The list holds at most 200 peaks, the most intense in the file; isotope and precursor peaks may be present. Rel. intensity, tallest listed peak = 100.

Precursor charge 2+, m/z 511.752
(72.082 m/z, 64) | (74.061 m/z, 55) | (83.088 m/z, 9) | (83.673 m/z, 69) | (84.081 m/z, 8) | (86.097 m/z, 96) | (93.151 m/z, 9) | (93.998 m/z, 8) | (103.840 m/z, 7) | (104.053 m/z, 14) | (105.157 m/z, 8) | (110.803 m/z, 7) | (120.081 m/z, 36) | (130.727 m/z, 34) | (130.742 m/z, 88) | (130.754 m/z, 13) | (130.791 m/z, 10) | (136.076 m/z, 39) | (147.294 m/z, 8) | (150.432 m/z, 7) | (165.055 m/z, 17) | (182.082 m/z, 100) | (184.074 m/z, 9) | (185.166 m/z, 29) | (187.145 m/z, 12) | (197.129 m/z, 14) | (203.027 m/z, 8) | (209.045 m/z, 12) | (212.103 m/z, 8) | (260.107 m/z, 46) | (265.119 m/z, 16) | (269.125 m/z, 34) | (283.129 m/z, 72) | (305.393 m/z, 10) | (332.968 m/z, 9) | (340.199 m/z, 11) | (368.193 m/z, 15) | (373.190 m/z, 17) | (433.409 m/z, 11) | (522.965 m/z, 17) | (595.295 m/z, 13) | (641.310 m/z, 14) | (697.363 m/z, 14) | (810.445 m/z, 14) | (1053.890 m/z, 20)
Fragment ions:
182.082,y1 +Y
283.129,y2 +T
260.107,b2 +MQ
373.190,b3 +L
641.310,b6 +PNG
265.119,y2-H2O
212.103,internal PN
269.125,internal PNG
368.193,internal PNGV
72.082,imm V
74.061,imm T
86.097,imm L/I
104.053,imm M
136.076,imm Y
Possible identities:
- MQLPNGVTY, 99%
Modifications: none; Share of listed intensity explained: 52%; Backbone bonds with an ion: 5 of 8; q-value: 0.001; Taxon: Homo sapiens; Precursor neutral mass: 1021.489 Da

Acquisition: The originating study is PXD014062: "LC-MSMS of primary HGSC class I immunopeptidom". Material from Homo sapiens was analysed. Tumor homogenized in CHAPS lysis buffer; MHC class I peptides immunoprecipitated with W6/32 antibody beads, dried; nano-LC C18 56-min gradient on Q Exactive HF, data-dependent top-20 MS/MS. Experimental condition: material: ovarian tumor tissue; clinical group: high-grade serous ovarian carcinoma; extract: MHC class I immunoprecipitated peptides (W6/32). The peptides went into the measurement without being digested by a protease. The mass spectrometer was Q Exactive HF.